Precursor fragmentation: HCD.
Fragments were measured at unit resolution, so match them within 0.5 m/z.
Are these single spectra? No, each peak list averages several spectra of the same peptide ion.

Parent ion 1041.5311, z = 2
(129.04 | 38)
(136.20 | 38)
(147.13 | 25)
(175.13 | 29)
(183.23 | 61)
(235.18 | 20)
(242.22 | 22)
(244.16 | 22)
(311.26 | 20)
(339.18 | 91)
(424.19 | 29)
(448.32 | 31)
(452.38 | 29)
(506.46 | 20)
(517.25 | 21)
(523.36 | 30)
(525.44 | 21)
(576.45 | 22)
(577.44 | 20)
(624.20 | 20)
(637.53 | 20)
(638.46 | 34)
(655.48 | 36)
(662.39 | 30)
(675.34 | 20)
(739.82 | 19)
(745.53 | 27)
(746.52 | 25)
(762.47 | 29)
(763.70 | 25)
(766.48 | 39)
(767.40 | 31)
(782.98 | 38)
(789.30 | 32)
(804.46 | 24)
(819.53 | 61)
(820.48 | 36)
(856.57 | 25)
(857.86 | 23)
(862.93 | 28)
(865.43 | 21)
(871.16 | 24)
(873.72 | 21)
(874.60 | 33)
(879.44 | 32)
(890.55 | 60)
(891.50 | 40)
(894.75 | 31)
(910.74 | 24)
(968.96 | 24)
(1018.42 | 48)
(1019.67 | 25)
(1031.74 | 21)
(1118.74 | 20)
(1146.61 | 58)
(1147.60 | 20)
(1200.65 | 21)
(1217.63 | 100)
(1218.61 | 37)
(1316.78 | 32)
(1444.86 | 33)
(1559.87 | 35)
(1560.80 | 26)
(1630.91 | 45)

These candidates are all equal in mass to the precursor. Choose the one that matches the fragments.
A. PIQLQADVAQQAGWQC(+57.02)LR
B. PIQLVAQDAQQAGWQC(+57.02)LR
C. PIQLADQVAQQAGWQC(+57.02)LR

C, PIQLADQVAQQAGWQC(+57.02)LR. Matched b and y ion counts: 15 for A, 14 for B and 19 for C.

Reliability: 99%
Assignments: y10 (1217.63); b3 (339.18); y6 (819.53); a2 (183.23); y7 (890.55); y9 (1146.61); y8 (1018.42); y14 (1630.91); y7 isotope (891.50); b7 (766.48); y10 isotope (1218.61); y6 isotope (820.48); y13 (1559.87); b6 (638.46); y12 (1444.86); y11 (1316.78); y3 (448.32); b5 (523.36); y5 (762.47); b4 (452.38); y1 (175.13); y5-NH3 (745.53); y13 isotope (1560.80); y4 (576.45); y10-NH3 (1200.65); b5-NH3 (506.46); a3 (311.26); y9 isotope (1147.60)